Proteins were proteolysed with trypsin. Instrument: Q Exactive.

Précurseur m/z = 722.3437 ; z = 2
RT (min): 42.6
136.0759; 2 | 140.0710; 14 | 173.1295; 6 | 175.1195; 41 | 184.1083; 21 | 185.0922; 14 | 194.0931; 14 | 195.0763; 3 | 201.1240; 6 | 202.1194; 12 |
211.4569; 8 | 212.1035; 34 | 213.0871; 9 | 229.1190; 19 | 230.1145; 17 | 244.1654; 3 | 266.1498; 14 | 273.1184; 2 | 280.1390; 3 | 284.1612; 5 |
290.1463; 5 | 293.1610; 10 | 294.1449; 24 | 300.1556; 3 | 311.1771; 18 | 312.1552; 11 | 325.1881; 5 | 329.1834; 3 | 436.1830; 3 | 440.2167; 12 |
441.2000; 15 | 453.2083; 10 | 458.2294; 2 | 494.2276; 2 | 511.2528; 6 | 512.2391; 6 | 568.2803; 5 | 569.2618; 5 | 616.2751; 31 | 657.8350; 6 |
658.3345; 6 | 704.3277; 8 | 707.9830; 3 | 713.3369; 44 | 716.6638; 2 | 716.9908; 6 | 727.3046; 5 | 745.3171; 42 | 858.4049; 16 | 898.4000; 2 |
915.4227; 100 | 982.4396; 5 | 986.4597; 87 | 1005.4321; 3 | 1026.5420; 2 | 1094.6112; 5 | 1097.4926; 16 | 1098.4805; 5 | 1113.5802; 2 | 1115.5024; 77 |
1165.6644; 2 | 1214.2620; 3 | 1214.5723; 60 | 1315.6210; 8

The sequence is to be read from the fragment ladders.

Precursor m/z 722.3437, charge 2+, neutral mass 1442.673 Da.

Take water plus a proton (19.018) as the start and read the y series from the C-terminus:
y1 175.1195: +156.1017 = R
y2 290.1463: +115.0268 = D
y3 453.2083: +163.0620 = Y
y4 616.2751: +163.0668 = Y
y5 745.3171: +129.0420 = E
y6 858.4049: +113.0878 = L/I
y7 915.4227: +57.0178 = G
y8 986.4597: +71.0370 = A
y9 1115.5024: +129.0427 = E
y10 1214.5723: +99.0699 = V
y11 1315.6210: +101.0487 = T
MH+ exceeds the last y ion by 128.06, corresponding to Q

Reading the b ions from the N-terminus, with a proton (1.007) as the start:
b2 230.1145: +229.1072 = a mass that would fit Q + T
b3 329.1834: +99.0689 = V
b4 458.2294: +129.0460 = E

For the matched peptide, QTVEAGIEYYDR, the calculated mass is 1442.668 Da. The masses do not tell L from I, so that choice is not read from the ladders.

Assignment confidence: very high
Fragment assignments: immonium Y at 136.0759, int. TV-CO at 173.1295, y1 at 175.1195, int. TV at 201.1240, a2 at 202.1194, b2-H2O at 212.1035, b2-NH3 at 213.0871, int. VE at 229.1190, b2 at 230.1145, y2-NH3 at 273.1184, y2 at 290.1463, int. VEA at 300.1556, b3-NH3 at 312.1552, b3 at 329.1834, y3-NH3 at 436.1830, b4-H2O at 440.2167, b4-NH3 at 441.2000, y3 at 453.2083, b4 at 458.2294, b5-H2O at 511.2528, b5-NH3 at 512.2391, b6-H2O at 568.2803, b6-NH3 at 569.2618, y4 at 616.2751, parent-H2O(2+) at 713.3369, y5-H2O at 727.3046, y5 at 745.3171, y6 at 858.4049, y7-NH3 at 898.4000, y7 at 915.4227, y8 at 986.4597, y9-H2O at 1097.4926, y9-NH3 at 1098.4805, y9 at 1115.5024, y10 at 1214.5723, y11 at 1315.6210